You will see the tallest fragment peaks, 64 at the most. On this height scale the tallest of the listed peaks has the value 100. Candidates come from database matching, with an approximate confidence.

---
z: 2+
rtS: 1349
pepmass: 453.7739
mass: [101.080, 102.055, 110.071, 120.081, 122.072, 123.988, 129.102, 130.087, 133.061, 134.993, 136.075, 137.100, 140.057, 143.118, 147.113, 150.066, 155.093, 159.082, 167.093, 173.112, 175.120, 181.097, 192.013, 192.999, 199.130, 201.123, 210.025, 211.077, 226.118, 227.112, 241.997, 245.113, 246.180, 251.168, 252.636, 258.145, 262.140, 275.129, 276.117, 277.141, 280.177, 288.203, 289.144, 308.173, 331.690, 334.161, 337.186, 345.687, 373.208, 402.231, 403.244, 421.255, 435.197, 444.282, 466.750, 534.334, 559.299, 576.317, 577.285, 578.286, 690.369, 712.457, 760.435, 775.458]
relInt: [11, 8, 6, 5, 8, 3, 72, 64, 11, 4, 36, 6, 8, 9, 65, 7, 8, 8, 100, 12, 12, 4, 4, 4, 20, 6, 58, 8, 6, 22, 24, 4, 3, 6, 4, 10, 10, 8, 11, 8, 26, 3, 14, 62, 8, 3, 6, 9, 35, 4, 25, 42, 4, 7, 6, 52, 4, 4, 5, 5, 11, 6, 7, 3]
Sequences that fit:
  H(+57.02)LILPEK (70%)
  (+57.02)-HLILPEK (15%)
Localization is not certain.
Source protein: U5 small nuclear ribonucleoprotein 200 kDa helicase (SNRNP200, O75643) | Observed mass: 905.533 Da
Fragment assignments (top candidate):
147.113 → y1
373.208 → y3
712.457 → y6
308.173 → b2
421.255 → b3
534.334 → b4
760.435 → b6
129.102 → y1-H2O
130.087 → y1-NH3
258.145 → y2-H2O
403.244 → b3-H2O
167.093 → a1
280.177 → a2
102.055 → imm E
110.071 → imm H

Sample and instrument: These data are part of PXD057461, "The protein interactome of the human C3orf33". Source species: Homo sapiens. Experimental condition: strain: U2OS; material: cells; genotype: stable expression of 3xFlag-tagged C3orf33; treatment: anti-Flag affinity purification; medium: DMEM high glucose with 10% FBS; extract: anti-Flag bead eluate (3xFlag peptide competition). Protein digestion was performed with trypsin. Analysis was carried out on Q Exactive.